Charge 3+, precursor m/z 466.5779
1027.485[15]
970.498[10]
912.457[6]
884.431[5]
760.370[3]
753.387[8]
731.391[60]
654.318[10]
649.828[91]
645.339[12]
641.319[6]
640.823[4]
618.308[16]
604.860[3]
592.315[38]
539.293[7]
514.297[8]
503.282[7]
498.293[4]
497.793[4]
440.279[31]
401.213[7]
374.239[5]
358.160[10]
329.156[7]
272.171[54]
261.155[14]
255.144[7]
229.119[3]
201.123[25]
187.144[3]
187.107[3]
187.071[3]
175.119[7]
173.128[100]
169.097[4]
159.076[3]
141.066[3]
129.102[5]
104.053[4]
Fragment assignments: {"104.05": "imm(M)", "175.12": "y1+", "187.11": "a2+", "201.12": "int LD-CO", "229.12": "int LD", "255.14": "y2-NH3+", "272.17": "y2+", "329.16": "int N[+0.9840]GR", "401.21": "y3+", "514.30": "y4+", "592.32": "y10++", "640.82": "y11-H2O++", "641.32": "y11-NH3++", "645.34": "y5+", "649.83": "y11++", "753.39": "b7+", "760.37": "y6+", "884.43": "b8+", "970.50": "y8+"}
ID: VN[+0.9840]GRPLDMIEPR [99%]
Theoretical neutral mass: 1396.7133 Da
Share of listed intensity explained: 49%
Backbone bonds with an ion: 9 of 11
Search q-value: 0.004
Source protein: Small ribosomal subunit protein uS9 (NEZAVI_LOCUS3008, A0A9P0H215)
Protein's organism: Nezara viridula
Neutral mass: 1396.712 Da
Stretches of unproven order: G3-R4, P5-L6

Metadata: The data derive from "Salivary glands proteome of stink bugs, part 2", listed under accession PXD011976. Organism: Nezara viridula. The sample: material: salivary glands; sex and stage: mature female; extract: soluble protein extract, trypsin digest. Proteolytic enzyme: trypsin. For these measurements the instrument was Q Exactive Plus.